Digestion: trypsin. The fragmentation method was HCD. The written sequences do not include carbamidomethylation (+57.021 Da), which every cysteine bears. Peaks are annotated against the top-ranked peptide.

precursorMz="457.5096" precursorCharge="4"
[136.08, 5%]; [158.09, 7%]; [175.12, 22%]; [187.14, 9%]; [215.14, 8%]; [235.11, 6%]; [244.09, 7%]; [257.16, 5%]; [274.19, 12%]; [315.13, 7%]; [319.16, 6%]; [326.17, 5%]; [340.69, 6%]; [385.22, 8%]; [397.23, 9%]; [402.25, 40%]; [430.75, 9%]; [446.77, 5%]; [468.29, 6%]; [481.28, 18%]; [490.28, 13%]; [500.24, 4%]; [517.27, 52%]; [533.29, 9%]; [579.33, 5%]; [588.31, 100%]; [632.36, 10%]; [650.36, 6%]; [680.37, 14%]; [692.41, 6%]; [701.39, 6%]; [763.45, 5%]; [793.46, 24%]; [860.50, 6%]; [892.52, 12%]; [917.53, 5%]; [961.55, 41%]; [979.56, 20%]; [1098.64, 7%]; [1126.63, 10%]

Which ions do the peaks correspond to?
{"y1+": 175.12, "y2+": 274.19, "y3+": 402.25, "y4+": 517.27, "y5+": 588.31, "y6+": 701.39, "b4+": 468.29, "b6+": 680.37, "b6++": 340.69, "b7+": 793.46, "b7++": 397.23, "b8+": 892.52, "b8++": 446.77, "b9+": 979.56, "b9++": 490.28, "b10+": 1126.63, "y1-NH3+": 158.09, "y2-NH3+": 257.16, "y3-NH3+": 385.22, "y4-NH3+": 500.24, "b9-H2O+": 961.55, "b9-H2O++": 481.28, "internal SF": 235.11, "internal DQ": 244.09, "internal ADQ": 315.13, "internal PDL": 326.17, "internal PIRPD": 579.33, "internal PIRPDL": 692.41}

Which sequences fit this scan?
TPIRPDLVSFIADQVR
Match probability: 0.99